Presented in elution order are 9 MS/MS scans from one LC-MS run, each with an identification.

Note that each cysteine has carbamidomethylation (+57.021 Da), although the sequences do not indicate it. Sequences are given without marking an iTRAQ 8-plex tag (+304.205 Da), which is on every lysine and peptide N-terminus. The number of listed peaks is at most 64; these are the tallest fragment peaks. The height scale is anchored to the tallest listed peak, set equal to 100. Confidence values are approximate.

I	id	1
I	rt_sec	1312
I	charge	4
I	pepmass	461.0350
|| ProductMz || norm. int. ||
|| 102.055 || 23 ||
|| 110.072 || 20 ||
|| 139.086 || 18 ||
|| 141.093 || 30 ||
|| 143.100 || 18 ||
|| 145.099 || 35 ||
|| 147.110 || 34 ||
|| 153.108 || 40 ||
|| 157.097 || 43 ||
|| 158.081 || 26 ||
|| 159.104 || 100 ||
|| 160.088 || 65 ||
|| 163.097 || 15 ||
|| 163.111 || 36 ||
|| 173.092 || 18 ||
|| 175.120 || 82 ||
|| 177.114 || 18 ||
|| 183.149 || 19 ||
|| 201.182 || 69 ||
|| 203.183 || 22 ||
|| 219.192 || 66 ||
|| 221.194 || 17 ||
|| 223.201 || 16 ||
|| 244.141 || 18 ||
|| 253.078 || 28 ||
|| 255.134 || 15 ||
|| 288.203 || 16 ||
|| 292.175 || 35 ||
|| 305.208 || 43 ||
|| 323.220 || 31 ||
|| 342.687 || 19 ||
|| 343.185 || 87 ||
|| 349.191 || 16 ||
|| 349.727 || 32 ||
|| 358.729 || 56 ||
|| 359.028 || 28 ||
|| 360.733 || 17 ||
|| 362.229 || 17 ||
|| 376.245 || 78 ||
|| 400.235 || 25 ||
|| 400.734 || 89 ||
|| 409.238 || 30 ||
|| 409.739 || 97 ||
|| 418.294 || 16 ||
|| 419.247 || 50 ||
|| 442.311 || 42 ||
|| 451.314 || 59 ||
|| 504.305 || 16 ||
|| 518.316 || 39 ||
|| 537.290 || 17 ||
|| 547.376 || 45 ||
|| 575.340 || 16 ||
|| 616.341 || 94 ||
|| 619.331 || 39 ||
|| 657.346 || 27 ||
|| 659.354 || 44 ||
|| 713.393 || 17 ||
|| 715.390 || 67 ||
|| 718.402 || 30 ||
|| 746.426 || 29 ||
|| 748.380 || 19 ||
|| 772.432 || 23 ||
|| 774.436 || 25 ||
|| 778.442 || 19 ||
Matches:
* AQDEPIKK: 90%
Calculated monoisotopic mass: 1840.1186 Da
Cleavages seen: 6 of 7
Protein: Large ribosomal subunit protein uL22 (C7M84_005505, A0A423THI6)
Residues: 160-167
Fragment assignments:
102.055 → imm. E
305.208 → cleaved tag
376.245 → b1
442.311 → y2++
451.314 → y1
504.305 → b2
547.376 → y4++
619.331 → b3
748.380 → b4

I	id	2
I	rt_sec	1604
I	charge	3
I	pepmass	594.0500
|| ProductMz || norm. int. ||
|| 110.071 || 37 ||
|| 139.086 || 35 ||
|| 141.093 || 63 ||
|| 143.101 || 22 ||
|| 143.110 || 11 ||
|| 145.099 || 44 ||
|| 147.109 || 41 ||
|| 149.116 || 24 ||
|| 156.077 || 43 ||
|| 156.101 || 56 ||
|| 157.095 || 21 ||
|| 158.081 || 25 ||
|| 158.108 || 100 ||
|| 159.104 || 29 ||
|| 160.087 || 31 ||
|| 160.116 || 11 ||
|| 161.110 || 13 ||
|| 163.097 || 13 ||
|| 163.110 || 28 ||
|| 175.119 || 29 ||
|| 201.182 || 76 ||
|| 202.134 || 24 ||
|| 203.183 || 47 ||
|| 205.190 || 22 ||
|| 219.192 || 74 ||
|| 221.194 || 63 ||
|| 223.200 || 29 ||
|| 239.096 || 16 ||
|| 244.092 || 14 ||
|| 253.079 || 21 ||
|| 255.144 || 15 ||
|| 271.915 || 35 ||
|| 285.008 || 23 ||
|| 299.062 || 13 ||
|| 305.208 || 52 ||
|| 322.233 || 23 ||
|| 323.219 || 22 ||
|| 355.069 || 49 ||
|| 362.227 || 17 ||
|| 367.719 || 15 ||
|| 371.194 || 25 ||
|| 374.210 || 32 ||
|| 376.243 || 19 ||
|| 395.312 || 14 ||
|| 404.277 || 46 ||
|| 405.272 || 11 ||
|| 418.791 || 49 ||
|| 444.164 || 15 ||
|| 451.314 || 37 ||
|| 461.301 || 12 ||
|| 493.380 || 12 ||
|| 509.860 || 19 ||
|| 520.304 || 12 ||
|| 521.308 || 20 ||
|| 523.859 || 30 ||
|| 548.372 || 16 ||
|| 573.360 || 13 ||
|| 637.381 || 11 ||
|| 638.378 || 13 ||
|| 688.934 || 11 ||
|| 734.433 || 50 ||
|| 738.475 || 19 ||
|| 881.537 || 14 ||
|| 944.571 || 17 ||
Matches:
* VKPLPGEK: 90%
Calculated monoisotopic mass: 1779.1386 Da
Cleavages seen: 5 of 7
Protein: tRNA (cytosine(34)-C(5))-methyltransferase (C7M84_023364, A0A3R7PE78)
Residues: 464-471
Fragment assignments:
367.719 → y4++
404.277 → b1
418.791 → b2++
451.314 → y1
523.859 → b4++
637.381 → y3
688.934 → y7++
734.433 → y4
944.571 → y6

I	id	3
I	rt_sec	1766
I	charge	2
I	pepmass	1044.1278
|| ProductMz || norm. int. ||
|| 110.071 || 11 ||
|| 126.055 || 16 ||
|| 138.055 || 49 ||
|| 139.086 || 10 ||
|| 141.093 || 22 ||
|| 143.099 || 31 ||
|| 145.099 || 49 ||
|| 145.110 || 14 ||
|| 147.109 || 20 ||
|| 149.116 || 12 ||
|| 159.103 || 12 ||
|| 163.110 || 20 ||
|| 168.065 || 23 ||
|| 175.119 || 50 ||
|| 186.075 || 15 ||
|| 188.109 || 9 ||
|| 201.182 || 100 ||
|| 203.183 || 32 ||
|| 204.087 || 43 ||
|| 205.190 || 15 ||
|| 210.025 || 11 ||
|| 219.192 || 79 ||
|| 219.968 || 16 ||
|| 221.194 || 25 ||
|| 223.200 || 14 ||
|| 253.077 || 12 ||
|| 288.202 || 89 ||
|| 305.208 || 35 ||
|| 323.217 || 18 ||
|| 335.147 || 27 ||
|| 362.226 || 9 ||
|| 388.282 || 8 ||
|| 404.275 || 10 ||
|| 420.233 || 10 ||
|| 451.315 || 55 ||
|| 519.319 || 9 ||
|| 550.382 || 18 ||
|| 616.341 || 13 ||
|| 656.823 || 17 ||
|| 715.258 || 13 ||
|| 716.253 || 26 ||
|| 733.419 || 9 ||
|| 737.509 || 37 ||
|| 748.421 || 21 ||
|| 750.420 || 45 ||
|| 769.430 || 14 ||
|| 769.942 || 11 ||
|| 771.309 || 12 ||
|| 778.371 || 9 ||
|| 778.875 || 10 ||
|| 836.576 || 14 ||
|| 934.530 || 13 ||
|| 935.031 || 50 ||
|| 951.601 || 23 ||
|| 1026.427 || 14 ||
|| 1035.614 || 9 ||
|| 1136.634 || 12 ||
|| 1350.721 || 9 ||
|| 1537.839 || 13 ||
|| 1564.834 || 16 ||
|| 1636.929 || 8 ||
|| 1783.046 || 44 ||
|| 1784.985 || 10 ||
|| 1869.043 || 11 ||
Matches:
* KVDLNTEEVK: 90%
Calculated monoisotopic mass: 2086.2402 Da
Cleavages seen: 5 of 9
Protein: NHL repeat-containing protein 2 (C7M84_002332, A0A3R7PW59)
Residues: 188-197
Fragment assignments:
305.208 → cleaved tag
451.315 → y1
550.382 → y2
737.509 → b1
769.430 → b8++
836.576 → b2
951.601 → b3
1035.614 → parent-NH3++
1136.634 → y7
1350.721 → y9
1537.839 → b8
1636.929 → b9

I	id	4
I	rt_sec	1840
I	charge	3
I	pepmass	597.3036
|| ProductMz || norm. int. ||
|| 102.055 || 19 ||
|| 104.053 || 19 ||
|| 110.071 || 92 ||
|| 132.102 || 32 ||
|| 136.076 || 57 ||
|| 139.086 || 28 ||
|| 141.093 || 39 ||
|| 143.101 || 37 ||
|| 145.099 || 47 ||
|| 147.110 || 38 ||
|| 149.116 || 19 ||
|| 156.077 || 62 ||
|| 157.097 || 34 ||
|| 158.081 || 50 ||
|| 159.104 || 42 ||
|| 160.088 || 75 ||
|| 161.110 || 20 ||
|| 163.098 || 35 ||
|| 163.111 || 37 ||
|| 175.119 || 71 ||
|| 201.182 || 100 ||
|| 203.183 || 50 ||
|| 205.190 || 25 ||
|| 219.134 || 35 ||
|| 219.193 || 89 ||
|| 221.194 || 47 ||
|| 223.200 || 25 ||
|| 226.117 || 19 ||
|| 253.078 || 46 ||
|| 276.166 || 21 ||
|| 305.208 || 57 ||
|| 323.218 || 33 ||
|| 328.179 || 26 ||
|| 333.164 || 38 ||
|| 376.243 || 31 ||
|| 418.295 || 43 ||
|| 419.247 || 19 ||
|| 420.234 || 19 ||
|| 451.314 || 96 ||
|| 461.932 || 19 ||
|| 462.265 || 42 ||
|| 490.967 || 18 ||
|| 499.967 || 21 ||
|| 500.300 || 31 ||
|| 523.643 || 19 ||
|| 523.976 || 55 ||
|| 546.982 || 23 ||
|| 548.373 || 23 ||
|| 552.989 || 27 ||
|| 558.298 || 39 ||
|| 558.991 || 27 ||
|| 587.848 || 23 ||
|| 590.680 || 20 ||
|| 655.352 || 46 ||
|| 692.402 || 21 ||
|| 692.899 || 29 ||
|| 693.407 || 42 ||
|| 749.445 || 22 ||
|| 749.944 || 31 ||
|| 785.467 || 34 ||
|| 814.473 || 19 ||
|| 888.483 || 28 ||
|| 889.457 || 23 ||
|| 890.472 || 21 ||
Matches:
* IVEEDNMPPTGQR: 90%
Calculated monoisotopic mass: 1788.8983 Da
Cleavages seen: 5 of 12
Protein: RNA helicase (C7M84_006115, A0A3R7PL42)
Residues: 447-459
Fragment assignments:
102.055 → imm. E
104.053 → imm. M
175.119 → y1
328.179 → y6++
418.295 → b1
558.298 → y5
655.352 → y6
890.472 → b5

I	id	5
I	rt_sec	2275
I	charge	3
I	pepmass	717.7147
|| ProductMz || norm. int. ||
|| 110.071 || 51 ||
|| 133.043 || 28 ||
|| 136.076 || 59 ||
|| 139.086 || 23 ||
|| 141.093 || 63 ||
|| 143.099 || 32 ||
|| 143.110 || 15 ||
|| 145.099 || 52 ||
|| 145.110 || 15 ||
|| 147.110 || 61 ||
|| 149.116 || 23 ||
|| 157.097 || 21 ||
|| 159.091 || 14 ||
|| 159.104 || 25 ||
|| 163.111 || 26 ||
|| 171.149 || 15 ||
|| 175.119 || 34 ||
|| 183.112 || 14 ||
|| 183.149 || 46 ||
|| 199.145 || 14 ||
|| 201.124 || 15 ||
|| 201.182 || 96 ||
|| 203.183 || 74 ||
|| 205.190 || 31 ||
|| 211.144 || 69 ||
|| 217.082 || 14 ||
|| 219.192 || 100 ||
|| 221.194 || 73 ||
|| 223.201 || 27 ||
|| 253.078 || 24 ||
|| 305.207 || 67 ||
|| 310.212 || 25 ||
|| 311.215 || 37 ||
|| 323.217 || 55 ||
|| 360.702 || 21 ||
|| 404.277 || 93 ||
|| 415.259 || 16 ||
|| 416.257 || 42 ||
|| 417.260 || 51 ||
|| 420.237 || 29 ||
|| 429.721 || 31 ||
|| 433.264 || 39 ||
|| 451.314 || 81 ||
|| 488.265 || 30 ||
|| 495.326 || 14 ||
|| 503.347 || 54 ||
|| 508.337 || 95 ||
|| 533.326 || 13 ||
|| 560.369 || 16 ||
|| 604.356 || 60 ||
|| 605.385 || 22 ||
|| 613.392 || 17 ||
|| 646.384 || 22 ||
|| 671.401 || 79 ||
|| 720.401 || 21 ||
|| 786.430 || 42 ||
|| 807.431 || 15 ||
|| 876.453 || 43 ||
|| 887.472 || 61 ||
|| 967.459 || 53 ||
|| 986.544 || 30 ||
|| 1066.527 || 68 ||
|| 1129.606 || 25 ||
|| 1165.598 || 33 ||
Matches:
* VVGCSCVVVTDYGK: 99%
Calculated monoisotopic mass: 2150.1325 Da
Cleavages seen: 13 of 13
Protein: 40S ribosomal protein S12 (C7M84_000487, A0A423TWD2)
Residues: 77-90
Fragment assignments:
133.043 → imm. C(cam)
136.076 → imm. Y
404.277 → b1
451.314 → y1
503.347 → b2
508.337 → y2
560.369 → b3
671.401 → y3
720.401 → b4
786.430 → y4
807.431 → b5
887.472 → y5
967.459 → b6
986.544 → y6
1066.527 → b7
1165.598 → b8

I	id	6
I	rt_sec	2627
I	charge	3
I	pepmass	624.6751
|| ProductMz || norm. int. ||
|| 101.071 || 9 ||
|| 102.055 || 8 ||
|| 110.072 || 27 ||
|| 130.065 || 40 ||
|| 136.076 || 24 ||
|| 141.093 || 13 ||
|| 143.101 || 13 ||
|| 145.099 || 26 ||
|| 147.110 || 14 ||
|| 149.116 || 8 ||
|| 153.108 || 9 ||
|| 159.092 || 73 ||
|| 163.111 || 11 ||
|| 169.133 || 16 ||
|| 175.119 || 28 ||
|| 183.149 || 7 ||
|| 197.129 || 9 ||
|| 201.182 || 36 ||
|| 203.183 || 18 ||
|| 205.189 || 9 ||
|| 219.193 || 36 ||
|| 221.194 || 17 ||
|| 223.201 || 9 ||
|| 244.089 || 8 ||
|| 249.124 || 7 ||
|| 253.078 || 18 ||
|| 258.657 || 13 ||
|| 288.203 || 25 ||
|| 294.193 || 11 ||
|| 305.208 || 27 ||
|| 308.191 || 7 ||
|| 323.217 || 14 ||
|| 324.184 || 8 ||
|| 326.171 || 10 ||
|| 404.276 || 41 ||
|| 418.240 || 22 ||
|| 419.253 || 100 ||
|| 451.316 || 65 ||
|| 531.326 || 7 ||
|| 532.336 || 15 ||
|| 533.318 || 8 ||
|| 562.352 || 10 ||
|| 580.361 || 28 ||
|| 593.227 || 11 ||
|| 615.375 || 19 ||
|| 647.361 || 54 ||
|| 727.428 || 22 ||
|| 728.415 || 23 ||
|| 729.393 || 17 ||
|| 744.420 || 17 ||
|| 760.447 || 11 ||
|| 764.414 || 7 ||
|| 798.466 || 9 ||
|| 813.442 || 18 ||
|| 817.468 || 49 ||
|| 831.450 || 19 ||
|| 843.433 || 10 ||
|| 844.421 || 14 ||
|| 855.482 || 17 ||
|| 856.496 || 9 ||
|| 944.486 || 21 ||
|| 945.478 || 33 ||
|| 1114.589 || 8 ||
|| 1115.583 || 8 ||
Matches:
* NPVESWGAFEK: 99%
Calculated monoisotopic mass: 1871.0039 Da
Cleavages seen: 9 of 10
Protein: Calcium homeostasis endoplasmic reticulum protein (C7M84_023282, A0A423U4B6)
Residues: 444-454
Fragment assignments:
102.055 → imm. E
159.092 → imm. W
326.171 → internal PVE
419.253 → b1
451.316 → y1
562.352 → y2-H2O
580.361 → y2
615.375 → b3
727.428 → y3
744.420 → b4
798.466 → y4
813.442 → b5-H2O
831.450 → b5
855.482 → y5

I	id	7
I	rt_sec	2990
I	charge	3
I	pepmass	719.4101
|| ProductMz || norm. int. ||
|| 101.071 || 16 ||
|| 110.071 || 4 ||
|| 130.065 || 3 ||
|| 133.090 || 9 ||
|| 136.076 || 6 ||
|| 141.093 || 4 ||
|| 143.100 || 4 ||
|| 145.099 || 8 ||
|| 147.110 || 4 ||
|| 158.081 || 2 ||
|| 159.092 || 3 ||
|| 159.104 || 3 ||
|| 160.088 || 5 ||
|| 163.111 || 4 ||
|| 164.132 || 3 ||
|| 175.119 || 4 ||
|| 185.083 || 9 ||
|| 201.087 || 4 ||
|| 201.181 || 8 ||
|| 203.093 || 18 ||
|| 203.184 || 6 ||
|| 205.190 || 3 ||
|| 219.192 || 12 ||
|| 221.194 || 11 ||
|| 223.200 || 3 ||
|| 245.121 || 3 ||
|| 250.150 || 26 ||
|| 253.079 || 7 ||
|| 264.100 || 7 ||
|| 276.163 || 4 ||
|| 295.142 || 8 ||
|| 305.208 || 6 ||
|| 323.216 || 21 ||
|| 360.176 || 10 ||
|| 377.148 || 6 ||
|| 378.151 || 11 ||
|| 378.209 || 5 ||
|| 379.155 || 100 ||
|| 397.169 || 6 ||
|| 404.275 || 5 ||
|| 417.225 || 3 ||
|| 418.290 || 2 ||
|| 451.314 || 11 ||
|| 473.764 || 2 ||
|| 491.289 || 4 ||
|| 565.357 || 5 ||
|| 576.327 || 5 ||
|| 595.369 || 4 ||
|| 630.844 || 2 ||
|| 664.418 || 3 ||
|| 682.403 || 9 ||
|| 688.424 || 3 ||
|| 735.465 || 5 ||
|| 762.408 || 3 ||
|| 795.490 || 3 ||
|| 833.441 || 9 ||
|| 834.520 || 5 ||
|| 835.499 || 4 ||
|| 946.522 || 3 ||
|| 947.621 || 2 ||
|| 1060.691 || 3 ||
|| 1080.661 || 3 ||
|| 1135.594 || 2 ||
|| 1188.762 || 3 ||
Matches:
* EAAWAISNLTISGSK: 90%
Calculated monoisotopic mass: 2155.2098 Da
Cleavages seen: 8 of 14
Fragment assignments:
159.092 → imm. W
451.314 → y1
576.327 → b3
595.369 → y3
682.403 → y4
762.408 → b4
795.490 → y5
833.441 → b5
946.522 → b6

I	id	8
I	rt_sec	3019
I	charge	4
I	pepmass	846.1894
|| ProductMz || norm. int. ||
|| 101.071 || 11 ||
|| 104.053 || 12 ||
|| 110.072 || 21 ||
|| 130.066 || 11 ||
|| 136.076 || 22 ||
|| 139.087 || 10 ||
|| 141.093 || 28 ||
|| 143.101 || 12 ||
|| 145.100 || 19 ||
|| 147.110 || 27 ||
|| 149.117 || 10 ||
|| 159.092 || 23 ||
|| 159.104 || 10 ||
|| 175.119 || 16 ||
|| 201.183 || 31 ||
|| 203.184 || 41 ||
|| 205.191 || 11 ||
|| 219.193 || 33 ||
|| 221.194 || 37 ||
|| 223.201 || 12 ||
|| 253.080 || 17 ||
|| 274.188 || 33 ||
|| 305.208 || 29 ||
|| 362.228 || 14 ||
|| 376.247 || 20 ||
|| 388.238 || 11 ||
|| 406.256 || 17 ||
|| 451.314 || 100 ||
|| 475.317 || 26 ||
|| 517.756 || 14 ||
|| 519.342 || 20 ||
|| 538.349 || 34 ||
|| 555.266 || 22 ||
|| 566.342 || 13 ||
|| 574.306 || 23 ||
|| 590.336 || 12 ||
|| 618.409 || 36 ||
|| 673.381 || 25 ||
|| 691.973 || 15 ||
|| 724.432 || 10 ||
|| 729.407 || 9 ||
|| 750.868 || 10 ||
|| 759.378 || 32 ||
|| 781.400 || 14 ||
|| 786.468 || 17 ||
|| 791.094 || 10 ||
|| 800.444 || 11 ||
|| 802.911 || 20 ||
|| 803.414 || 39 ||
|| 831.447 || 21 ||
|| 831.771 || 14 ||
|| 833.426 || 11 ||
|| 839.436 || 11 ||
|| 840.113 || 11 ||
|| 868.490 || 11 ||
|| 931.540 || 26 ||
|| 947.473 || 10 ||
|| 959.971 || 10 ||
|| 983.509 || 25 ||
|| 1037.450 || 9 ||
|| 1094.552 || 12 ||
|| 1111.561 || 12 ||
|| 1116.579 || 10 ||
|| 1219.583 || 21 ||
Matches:
* AVDQDNSGQINALELSQALQNGSWSK: 90%
Calculated monoisotopic mass: 3380.7422 Da
Cleavages seen: 10 of 25
Protein: Peflin (C7M84_015689, A0A423SQ53)
Residues: 11-36
Fragment assignments:
101.071 → imm. Q
159.092 → imm. W
376.247 → b1
451.314 → y1
475.317 → b2
538.349 → y2
590.336 → b3
724.432 → y3
833.426 → b5
868.490 → y5
947.473 → b6
1219.583 → b9

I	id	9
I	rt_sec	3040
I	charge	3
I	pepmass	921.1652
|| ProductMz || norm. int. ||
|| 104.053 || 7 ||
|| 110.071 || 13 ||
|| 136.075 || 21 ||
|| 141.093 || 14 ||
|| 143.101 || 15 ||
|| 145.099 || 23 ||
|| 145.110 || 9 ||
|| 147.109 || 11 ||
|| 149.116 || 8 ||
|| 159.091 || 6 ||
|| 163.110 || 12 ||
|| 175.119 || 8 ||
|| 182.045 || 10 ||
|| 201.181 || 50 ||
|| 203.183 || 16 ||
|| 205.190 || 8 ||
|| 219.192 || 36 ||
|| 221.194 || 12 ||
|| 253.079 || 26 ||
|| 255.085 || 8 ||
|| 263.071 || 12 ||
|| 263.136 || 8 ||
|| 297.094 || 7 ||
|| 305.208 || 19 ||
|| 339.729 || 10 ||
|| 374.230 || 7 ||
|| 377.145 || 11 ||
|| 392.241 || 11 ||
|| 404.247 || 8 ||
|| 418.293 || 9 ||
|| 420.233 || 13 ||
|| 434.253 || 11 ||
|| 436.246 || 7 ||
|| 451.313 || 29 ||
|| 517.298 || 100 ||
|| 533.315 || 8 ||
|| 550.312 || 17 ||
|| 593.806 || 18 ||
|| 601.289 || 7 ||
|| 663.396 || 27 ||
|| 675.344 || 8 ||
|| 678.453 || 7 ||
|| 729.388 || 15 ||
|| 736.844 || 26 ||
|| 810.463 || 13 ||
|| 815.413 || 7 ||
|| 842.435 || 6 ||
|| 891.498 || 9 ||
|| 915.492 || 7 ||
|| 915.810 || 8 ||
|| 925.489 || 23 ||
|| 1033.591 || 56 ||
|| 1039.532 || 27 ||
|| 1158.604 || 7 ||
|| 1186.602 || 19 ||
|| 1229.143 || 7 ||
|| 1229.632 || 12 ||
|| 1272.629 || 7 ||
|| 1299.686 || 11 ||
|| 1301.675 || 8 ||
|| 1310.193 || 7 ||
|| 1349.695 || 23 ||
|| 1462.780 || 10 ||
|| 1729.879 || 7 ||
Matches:
* SGTIFDNFLISNDPEEARK: 90%
Calculated monoisotopic mass: 2760.4544 Da
Cleavages seen: 13 of 18
Fragment assignments:
339.729 → y3++
377.145 → internal FDN
392.241 → b1
404.247 → y4++
451.313 → y1
517.298 → y6++
550.312 → b3
663.396 → b4
675.344 → y9++
678.453 → y3
810.463 → b5
925.489 → b6
1033.591 → y6
1039.532 → b7
1158.604 → a8
1186.602 → b8
1299.686 → b9
1349.695 → y9
1462.780 → y10

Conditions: Species: Penaeus vannamei. Sample conditions: material: hepatopancreas; treatment: white spot syndrome virus infection; time: 12 h post infection. Enzyme used for proteolysis: trypsin. Mass spectrometer used: Q Exactive HF.